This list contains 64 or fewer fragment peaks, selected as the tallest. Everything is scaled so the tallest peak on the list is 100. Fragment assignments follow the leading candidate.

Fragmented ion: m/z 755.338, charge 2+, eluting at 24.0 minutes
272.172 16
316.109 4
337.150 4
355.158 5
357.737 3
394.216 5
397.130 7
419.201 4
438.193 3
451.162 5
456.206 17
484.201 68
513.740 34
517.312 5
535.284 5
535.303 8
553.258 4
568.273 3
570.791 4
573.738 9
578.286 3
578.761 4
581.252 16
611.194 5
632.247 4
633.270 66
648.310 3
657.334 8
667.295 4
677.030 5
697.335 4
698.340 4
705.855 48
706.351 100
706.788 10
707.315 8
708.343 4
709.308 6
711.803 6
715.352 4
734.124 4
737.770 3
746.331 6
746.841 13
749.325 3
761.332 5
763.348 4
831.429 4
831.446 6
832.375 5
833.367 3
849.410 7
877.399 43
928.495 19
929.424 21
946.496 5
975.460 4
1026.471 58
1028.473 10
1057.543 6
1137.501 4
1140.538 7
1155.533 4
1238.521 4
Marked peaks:
mz,ion
272.172,y2
633.270,y5
761.332,y6
832.375,y7
929.424,y8
1026.471,y9
513.740,y9(2+)
1155.533,y10
355.158,b4
484.201,b5
581.252,b6
877.399,b9
1238.521,b12
535.303,y5-98
831.446,y8-98
456.206,y8-18(2+)
928.495,y9-98
1057.543,y10-98
1137.501,y10-18
337.150,b4-18
1140.538,b12-98
553.258,a6
849.410,a9
706.351,precursor-98(2+)
746.331,precursor-18(2+)
746.841,precursor-17(2+)
Putative peptide: PAGEEPPAQPPS(ph)PR
ID confidence: high
Modified residues: phosphorylation on S12 | Calculated monoisotopic mass: 1508.6661 Da | Share of listed intensity explained: 71% | Bond coverage: 7 of 13 | Protein match: WD repeat- and FYVE domain-containing protein 4 (WDFY4, Q6ZS81) | Protein positions: 3112-3125 | Stretches of unproven order: P1-E4, P10-S12, P13-R14

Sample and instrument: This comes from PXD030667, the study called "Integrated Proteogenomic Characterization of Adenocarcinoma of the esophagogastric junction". The biological source of the sample is Homo sapiens. Peptides were generated by digestion with trypsin. The instrument used was autoflex.